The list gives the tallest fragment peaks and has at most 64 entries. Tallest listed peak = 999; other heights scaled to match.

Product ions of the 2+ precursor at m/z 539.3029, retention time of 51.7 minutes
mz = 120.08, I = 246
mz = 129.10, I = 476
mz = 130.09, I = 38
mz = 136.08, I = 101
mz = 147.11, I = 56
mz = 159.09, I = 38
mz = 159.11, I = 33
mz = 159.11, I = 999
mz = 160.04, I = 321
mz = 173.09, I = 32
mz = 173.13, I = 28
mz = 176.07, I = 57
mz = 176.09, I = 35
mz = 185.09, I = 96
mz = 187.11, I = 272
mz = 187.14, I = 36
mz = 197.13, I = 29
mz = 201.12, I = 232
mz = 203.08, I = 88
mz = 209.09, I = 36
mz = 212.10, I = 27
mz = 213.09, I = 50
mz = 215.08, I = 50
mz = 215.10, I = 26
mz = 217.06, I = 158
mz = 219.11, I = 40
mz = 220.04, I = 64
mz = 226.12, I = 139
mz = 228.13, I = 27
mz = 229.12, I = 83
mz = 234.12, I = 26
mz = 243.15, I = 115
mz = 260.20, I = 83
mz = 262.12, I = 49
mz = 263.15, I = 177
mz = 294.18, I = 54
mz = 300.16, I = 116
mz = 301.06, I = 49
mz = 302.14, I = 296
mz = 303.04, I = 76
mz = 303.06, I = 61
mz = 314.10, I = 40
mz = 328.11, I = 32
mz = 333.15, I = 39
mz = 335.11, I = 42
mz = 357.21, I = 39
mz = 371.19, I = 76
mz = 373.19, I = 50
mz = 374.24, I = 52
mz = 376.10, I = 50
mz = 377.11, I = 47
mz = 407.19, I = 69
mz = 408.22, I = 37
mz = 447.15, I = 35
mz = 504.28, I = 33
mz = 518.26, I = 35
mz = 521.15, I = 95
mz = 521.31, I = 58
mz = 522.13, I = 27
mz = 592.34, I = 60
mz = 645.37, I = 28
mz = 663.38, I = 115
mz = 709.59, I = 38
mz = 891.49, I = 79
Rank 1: SVDIAAFNKI
Confidence in the match: secure, 99%
Other candidates: none
Modified residues: none | Calculated mass: 1076.5866 Da | Precursor mass error: +4.3 ppm | Explained intensity: 41% | Bond coverage: 7 of 9 | Source protein: Elongation factor 1-delta (EEF1D, P29692) | Taxon: Homo sapiens | Observed mass: 1076.591 Da | Stretches of unproven order: S1-V2, K9-I10
Fragment matches:
mz = 120.08, I = 246, ann = F immonium
mz = 129.10, I = 476, ann = ?
mz = 130.09, I = 38, ann = ?
mz = 136.08, I = 101, ann = ?
mz = 147.11, I = 56, ann = ?
mz = 159.09, I = 38, ann = ?
mz = 159.11, I = 33, ann = ?
mz = 159.11, I = 999, ann = a2
mz = 160.04, I = 321, ann = ?
mz = 173.09, I = 32, ann = ?
mz = 173.13, I = 28, ann = ?
mz = 176.07, I = 57, ann = ?
mz = 176.09, I = 35, ann = ?
mz = 185.09, I = 96, ann = ?
mz = 187.11, I = 272, ann = b2
mz = 187.14, I = 36, ann = ?
mz = 197.13, I = 29, ann = ?
mz = 201.12, I = 232, ann = ?
mz = 203.08, I = 88, ann = ?
mz = 209.09, I = 36, ann = ?
mz = 212.10, I = 27, ann = ?
mz = 213.09, I = 50, ann = ?
mz = 215.08, I = 50, ann = ?
mz = 215.10, I = 26, ann = ?
mz = 217.06, I = 158, ann = ?
mz = 219.11, I = 40, ann = ?
mz = 220.04, I = 64, ann = ?
mz = 226.12, I = 139, ann = ?
mz = 228.13, I = 27, ann = ?
mz = 229.12, I = 83, ann = ?
mz = 234.12, I = 26, ann = ?
mz = 243.15, I = 115, ann = ?
mz = 260.20, I = 83, ann = y2
mz = 262.12, I = 49, ann = ?
mz = 263.15, I = 177, ann = ?
mz = 294.18, I = 54, ann = ?
mz = 300.16, I = 116, ann = int(DIA)
mz = 301.06, I = 49, ann = ?
mz = 302.14, I = 296, ann = b3
mz = 303.04, I = 76, ann = ?
mz = 303.06, I = 61, ann = ?
mz = 314.10, I = 40, ann = ?
mz = 328.11, I = 32, ann = ?
mz = 333.15, I = 39, ann = int(AFN)
mz = 335.11, I = 42, ann = ?
mz = 357.21, I = 39, ann = y3-NH3
mz = 371.19, I = 76, ann = int(DIAA)
mz = 373.19, I = 50, ann = ?
mz = 374.24, I = 52, ann = y3
mz = 376.10, I = 50, ann = ?
mz = 377.11, I = 47, ann = ?
mz = 407.19, I = 69, ann = ?
mz = 408.22, I = 37, ann = ?
mz = 447.15, I = 35, ann = ?
mz = 504.28, I = 33, ann = y4-NH3
mz = 518.26, I = 35, ann = ?
mz = 521.15, I = 95, ann = ?
mz = 521.31, I = 58, ann = y4
mz = 522.13, I = 27, ann = ?
mz = 592.34, I = 60, ann = y5
mz = 645.37, I = 28, ann = ?
mz = 663.38, I = 115, ann = y6
mz = 709.59, I = 38, ann = ?
mz = 891.49, I = 79, ann = y8

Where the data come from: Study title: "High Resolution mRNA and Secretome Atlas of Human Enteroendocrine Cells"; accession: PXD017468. Source species: Homo sapiens. Experimental condition: material: organoid conditioned medium; treatment: forskolin; dose: 10 µM; time: 24 h secretion after 5 days differentiation; extract: 10 kDa filtrate, endogenous peptides. Protease for the digest: trypsin. Instrument: Q Exactive HF (fragmentation by HCD).